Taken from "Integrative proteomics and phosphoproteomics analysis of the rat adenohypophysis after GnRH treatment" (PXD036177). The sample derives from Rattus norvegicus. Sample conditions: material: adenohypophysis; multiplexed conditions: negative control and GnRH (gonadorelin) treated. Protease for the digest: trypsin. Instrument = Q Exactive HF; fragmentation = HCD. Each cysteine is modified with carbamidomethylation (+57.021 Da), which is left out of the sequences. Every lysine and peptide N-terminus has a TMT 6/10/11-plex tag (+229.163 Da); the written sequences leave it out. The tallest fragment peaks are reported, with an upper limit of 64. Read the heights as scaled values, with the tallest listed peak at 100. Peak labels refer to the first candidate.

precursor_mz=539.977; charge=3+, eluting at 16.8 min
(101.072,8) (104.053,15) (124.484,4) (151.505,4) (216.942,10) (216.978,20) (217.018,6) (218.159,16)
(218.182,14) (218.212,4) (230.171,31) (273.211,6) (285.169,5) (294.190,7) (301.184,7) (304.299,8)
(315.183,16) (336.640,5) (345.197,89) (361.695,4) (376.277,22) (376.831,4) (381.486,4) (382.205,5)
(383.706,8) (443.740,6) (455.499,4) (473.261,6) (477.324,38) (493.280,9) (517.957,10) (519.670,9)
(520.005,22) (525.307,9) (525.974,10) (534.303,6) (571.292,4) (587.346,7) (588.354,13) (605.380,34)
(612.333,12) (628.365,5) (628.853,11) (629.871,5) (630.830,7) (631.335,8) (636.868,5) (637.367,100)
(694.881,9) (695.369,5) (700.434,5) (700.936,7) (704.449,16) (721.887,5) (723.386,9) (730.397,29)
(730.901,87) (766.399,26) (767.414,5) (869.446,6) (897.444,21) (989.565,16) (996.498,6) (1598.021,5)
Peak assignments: 101.072 imm(Q), 104.053 imm(M), 230.171 cleaved tag, 285.169 internal-QR, 294.190 y3-H2O 2+, 315.183 b3 2+, 345.197 b1, 376.277 y1, 383.706 b5-NH3 2+, 473.261 b2, 477.324 y2, 534.303 precursor-NH3 3+, 588.354 y3-NH3, 605.380 y3, 612.333 b3-NH3, 628.365 y9-H2O 2+, 628.853 y9-NH3 2+, 637.367 y9 2+, 704.449 y4, 766.399 b5-NH3, 897.444 b6-NH3, 989.565 y7, 996.498 b7-NH3
Best hit: DQRPGMVQTK
How sure: 99%
PTMs: only the fixed ones; Bond coverage: 7 of 9; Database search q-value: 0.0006; Observed mass: 1616.909 Da; Order not shown by the fragments: P4-M6